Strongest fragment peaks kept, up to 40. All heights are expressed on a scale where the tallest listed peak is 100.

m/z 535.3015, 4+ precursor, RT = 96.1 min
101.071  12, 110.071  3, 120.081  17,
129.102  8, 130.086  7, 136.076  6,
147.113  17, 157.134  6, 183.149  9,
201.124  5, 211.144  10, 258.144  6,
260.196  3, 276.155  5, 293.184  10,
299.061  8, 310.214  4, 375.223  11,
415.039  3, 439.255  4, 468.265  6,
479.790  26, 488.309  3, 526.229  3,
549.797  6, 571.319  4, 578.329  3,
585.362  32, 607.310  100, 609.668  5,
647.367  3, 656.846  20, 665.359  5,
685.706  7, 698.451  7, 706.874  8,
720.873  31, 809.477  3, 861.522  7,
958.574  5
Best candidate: RSRFQFLYDVQLPIVEK, high, 99%
Mods: none | Matched intensity: 76% | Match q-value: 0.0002 | Protein's organism: Mus musculus
Matched peaks:
- b9++, 607.310
- y5+, 585.362
- b11++, 720.873
- b10++, 656.846
- imm. F, 120.081
- y1+, 147.113
- imm. Q, 101.071
- y3+, 375.223
- y5++, 293.184
- int(LP), 211.144
- int(LP-CO), 183.149
- y1-H2O+, 129.102
- y6+, 698.451
- y1-NH3+, 130.086
- y2-H2O+, 258.144
- b7++, 468.265
- b8++, 549.797
- imm. Y, 136.076
- y2+, 276.155
- int(PIVE), 439.255
- int(PIV), 310.214
- y7-NH3+, 809.477
- y4+, 488.309

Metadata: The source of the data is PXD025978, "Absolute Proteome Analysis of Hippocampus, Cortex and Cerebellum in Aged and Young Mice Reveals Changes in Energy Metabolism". Sample: Mus musculus. The sample: strain: C57BL/10J; extract: SDS lysate, MED FASP LysC and trypsin digest. Cleaved with trypsin. How were the spectra acquired? On Q Exactive HF, using HCD.